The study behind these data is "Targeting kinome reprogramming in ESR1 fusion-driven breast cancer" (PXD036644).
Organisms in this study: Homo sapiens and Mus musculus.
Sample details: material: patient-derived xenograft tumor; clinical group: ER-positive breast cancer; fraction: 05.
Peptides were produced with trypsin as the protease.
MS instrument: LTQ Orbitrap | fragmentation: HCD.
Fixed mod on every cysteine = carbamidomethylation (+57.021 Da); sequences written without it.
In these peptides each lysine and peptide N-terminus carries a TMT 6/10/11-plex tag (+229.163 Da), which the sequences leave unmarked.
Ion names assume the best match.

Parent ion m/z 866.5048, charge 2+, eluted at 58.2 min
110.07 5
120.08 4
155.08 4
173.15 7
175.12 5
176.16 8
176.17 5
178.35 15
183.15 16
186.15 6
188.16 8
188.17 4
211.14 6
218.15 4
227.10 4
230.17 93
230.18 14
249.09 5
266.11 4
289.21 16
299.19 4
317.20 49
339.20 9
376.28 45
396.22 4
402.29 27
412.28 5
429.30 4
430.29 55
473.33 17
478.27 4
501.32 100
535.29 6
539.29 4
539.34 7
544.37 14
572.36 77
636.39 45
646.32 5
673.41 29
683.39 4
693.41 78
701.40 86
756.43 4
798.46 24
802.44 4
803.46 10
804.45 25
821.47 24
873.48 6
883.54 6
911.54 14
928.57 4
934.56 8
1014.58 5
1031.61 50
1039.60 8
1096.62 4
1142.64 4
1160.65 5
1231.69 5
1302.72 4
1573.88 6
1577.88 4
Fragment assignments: 155.08 int. GP, 183.15 int. PI-28, 211.14 int. PI, 227.10 int. EP, 230.17 whole tag, 289.21 a1, 317.20 b1, 339.20 int. PIQ, 376.28 y1, 396.22 int. PIQG, 402.29 a2, 412.28 b2-18, 430.29 b2, 473.33 a3, 501.32 b3, 539.34 y2, 544.37 a4, 572.36 b4, 636.39 y3, 673.41 a5, 683.39 b5-18, 693.41 y4, 701.40 b5, 798.46 b6, 804.45 y5-17, 821.47 y5, 883.54 a7, 911.54 b7, 934.56 y6, 1014.58 y7-17, 1031.61 y7, 1039.60 b8, 1096.62 b9, 1142.64 y8-18, 1160.65 y8, 1231.69 y9, 1302.72 y10
ID: SLAAEPIQGPYK
Match confidence: very strong, 99%
Mods: only the fixed ones; Monoisotopic mass: 1730.9973 Da; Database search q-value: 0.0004; Specificity: one end was not made by the enzyme; Stretches of unproven order: none